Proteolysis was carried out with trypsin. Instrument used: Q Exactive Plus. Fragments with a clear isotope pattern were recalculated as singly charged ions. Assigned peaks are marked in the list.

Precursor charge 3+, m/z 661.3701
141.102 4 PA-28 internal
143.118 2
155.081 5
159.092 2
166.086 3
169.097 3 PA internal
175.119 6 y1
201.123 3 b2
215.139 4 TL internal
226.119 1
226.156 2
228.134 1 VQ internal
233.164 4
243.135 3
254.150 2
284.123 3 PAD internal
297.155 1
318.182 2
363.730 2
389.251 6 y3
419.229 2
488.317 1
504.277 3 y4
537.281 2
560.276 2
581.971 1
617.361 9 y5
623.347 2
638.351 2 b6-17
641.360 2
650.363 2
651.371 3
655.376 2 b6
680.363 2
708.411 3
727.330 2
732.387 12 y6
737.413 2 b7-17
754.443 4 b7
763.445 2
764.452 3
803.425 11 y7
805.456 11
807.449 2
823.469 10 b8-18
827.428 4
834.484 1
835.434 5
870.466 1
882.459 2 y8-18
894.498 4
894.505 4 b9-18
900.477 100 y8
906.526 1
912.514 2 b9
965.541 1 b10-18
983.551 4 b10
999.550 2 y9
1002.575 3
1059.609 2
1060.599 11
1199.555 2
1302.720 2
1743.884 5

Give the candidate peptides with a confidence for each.
ISLVQNVSAAVPADLDTLR
Confidence in the match: almost certain, 99%

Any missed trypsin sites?
No, none.

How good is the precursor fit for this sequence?
The m/z calculates to 661.3687, so the error is +2.0 ppm.